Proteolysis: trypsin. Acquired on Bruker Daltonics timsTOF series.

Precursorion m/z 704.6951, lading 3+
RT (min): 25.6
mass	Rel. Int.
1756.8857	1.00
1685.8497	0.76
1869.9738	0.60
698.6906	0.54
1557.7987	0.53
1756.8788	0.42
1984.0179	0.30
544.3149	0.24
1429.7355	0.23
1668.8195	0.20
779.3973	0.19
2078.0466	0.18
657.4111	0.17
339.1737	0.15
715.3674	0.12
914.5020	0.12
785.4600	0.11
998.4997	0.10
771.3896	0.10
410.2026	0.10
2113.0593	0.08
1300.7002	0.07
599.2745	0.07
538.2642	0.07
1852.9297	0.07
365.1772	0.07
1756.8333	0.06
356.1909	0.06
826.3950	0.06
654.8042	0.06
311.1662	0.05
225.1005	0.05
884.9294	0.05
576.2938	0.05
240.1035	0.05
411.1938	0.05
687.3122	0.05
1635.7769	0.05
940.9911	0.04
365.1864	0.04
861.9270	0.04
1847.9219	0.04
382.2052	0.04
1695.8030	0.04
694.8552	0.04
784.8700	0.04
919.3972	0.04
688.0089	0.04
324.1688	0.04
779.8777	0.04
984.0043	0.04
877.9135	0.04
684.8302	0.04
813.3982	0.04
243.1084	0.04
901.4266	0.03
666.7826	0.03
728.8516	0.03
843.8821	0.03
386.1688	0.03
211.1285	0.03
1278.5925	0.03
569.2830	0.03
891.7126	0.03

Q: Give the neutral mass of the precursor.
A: The neutral mass is 2111.063 Da, from (m/z − 1.00728) × 3.

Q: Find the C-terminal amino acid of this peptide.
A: The residue is arginine (R).

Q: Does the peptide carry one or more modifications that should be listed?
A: The answer is no.

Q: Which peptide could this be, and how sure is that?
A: QNLAQQERTEEQLANIAR - very strong

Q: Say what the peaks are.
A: 225.1005: b2-H2O | 243.1084: b2 | 356.1909: b3 | 386.1688: internal-QQE | 410.2026: b4-NH3 | 538.2642: b5-NH3 | 544.3149: y5 | 657.4111: y6 | 698.6906: precursor-H2O 3+ | 715.3674: y12 2+ | 779.3973: y13 2+ | 785.4600: y7 | 914.5020: y8 | 984.0043: y17-NH3 2+ | 1300.7002: y11 | 1429.7355: y12 | 1557.7987: y13 | 1668.8195: y14-NH3 | 1685.8497: y14 | 1756.8857: y15 | 1852.9297: y16-NH3 | 1869.9738: y16 | 1984.0179: y17

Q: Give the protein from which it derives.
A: Transketolase 1 (tktA, P27302, Escherichia coli), residues 521 to 538.